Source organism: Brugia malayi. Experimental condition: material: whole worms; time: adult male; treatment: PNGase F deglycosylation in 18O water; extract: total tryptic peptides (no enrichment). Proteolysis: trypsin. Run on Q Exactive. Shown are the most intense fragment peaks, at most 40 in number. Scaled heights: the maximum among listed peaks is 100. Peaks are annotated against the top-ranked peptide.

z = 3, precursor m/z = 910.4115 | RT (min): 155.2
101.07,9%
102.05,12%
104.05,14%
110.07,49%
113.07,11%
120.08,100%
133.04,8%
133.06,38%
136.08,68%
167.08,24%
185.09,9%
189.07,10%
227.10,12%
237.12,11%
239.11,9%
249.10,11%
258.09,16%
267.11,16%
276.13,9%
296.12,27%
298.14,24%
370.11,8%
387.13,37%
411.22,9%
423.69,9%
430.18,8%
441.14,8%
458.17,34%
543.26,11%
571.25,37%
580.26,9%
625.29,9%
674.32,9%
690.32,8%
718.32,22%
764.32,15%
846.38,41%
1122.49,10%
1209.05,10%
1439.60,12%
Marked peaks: [(133.06, "y1 +N"), (296.12, "y2 +Y"), (764.32, "y6"), (1122.49, "y10"), (1439.60, "y13 +GME"), (258.09, "b2 +C(+57.02)P"), (387.13, "b3 +E"), (458.17, "b4 +A"), (571.25, "b5 +L"), (718.32, "b6 +F"), (846.38, "b7 +Q"), (1209.05, "b22-NH3^2+"), (133.04, "a1"), (430.18, "a4"), (543.26, "a5"), (690.32, "a6"), (167.08, "int(PS-H2O)"), (185.09, "int(PS)"), (189.07, "int(GM)"), (227.10, "int(PE)"), (239.11, "int(HE-CO)"), (249.10, "int(HE-H2O)"), (267.11, "int(HE)"), (276.13, "int(FQ)"), (298.14, "int(PEA)"), (411.22, "int(PEAL)"), (101.07, "imm(Q)"), (102.05, "imm(E)"), (104.05, "imm(M)"), (110.07, "imm(H)"), (120.08, "imm(F)"), (136.08, "imm(Y)")]
Peptide: C(+57.02)PEALFQPSFLGMESTGIHETTYN
Conf.: high, 90%
Monoisotopic mass: 2728.2149 Da
Precursor mass error: -0.8 ppm
Observed mass: 2728.213 Da
Residues whose order the peaks leave open: C1-P2, P8-L11, G12-E14, S15-I18, H19-T22